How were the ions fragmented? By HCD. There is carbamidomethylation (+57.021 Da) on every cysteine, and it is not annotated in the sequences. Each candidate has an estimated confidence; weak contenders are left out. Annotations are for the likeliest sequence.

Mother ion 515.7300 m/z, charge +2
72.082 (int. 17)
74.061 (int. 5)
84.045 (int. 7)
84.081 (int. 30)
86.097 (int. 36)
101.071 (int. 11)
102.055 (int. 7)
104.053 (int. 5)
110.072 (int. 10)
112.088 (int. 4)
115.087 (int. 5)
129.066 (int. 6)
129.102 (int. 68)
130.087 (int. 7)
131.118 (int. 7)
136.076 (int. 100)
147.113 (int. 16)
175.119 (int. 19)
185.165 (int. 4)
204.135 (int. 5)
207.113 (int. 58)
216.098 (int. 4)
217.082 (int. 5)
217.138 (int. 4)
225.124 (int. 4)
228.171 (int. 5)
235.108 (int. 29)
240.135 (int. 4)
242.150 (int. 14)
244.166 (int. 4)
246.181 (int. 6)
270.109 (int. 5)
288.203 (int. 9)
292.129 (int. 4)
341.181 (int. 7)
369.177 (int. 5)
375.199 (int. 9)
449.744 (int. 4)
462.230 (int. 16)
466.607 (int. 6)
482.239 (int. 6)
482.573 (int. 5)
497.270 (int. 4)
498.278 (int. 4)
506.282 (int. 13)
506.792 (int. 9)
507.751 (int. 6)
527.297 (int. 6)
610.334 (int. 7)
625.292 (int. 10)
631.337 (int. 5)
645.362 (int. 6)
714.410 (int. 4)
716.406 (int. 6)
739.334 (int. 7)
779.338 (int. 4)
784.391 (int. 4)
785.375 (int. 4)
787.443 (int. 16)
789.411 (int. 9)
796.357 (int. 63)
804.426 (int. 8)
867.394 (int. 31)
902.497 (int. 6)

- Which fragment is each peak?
  147.113 → y1
375.199 → y4
462.230 → y5
625.292 → y6
739.334 → y7
796.357 → y8
867.394 → y9
235.108 → b2
292.129 → b3
129.102 → y1-18
130.087 → y1-17
779.338 → y8-17
207.113 → a2
101.071 → int AG-28
129.066 → int AG
84.081 → Imm-K-17
136.076 → Imm-Y

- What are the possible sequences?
  YAGNYSGGNK - fairly confident

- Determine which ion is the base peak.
  What appears at m/z 136.076 is Imm-Y, namely the immonium ion of tyrosine.

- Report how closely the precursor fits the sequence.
  Calculation gives m/z 515.7331, hence an error of -5.9 ppm.

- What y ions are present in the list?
  y1, y4, y5, y6, y7, y8 and y9.